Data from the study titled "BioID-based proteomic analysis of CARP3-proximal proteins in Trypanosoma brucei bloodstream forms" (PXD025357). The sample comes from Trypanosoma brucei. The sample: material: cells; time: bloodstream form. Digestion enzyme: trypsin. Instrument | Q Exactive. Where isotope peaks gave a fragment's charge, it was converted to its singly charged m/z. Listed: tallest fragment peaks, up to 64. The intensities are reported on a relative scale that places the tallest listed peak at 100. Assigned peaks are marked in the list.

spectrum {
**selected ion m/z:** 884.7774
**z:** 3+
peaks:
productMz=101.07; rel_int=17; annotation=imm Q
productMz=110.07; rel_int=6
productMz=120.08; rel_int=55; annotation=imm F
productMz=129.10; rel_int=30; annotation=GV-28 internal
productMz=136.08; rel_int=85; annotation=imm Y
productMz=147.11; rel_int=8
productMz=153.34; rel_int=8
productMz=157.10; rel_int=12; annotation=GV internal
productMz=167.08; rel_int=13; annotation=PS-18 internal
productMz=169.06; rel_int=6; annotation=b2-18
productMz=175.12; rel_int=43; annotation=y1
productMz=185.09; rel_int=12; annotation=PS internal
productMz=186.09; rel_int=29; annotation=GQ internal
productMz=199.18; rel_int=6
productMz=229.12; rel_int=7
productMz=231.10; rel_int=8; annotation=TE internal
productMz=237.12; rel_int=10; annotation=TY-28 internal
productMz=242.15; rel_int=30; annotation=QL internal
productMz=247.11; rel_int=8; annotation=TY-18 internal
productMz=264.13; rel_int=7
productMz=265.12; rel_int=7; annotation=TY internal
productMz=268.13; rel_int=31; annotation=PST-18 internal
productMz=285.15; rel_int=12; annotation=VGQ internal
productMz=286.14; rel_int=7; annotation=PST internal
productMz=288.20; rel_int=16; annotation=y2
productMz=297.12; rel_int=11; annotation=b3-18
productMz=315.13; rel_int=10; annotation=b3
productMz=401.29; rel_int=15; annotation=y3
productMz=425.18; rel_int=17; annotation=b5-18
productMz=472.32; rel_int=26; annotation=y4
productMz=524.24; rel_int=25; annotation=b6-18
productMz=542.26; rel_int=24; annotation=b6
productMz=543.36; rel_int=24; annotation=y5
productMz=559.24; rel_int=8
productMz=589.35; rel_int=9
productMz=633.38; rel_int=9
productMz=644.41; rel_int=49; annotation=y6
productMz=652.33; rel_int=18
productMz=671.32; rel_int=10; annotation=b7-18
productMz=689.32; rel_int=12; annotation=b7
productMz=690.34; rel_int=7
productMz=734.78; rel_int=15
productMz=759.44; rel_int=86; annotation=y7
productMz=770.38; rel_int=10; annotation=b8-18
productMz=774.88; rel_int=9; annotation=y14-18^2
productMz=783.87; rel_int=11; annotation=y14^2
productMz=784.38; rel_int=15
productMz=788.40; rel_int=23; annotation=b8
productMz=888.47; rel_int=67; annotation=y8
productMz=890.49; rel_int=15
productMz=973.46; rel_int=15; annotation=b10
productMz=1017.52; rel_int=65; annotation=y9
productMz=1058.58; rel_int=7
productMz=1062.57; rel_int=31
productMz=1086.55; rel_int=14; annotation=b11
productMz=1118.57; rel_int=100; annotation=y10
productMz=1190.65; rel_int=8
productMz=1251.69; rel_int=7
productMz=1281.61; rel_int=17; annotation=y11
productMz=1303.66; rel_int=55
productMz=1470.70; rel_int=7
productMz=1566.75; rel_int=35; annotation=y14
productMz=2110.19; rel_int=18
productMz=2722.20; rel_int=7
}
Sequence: EGQAGVFVGQLPSTYTEEDTAALLR (prob. 0.99)
Formula: C116H182N30O41
Error: +0.9 ppm
Explained intensity: 80%
Bond coverage: 17 of 24
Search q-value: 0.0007
Source protein: RNA-binding protein (Tb11.01.5820, Q382B5)
Position in protein: 192-216
Organism: Trypanosoma brucei
Observed mass: 2651.310 Da